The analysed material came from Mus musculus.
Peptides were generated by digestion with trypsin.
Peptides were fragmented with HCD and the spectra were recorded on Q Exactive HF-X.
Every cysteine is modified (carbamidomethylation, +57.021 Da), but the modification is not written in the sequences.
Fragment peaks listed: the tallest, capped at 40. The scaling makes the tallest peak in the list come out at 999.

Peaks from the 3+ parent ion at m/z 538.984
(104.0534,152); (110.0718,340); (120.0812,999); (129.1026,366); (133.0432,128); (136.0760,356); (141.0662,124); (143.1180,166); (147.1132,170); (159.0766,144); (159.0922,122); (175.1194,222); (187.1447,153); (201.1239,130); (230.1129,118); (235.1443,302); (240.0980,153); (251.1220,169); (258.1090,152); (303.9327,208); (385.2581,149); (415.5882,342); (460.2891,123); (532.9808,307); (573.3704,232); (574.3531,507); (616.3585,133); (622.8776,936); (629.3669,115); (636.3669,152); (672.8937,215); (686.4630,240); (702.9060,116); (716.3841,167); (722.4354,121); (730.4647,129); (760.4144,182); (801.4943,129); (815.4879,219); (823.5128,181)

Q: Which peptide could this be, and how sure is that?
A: QELPPQVHLLTLAR
Reliability: 99%

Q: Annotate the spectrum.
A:
110.0718: imm. H
175.1194: y1
230.1129: a2
240.0980: b2-H2O
258.1090: b2
415.5882: y11+++
460.2891: y4
532.9808: precursor-H2O+++
573.3704: y5
574.3531: y10++
622.8776: y11++
686.4630: y6
823.5128: y7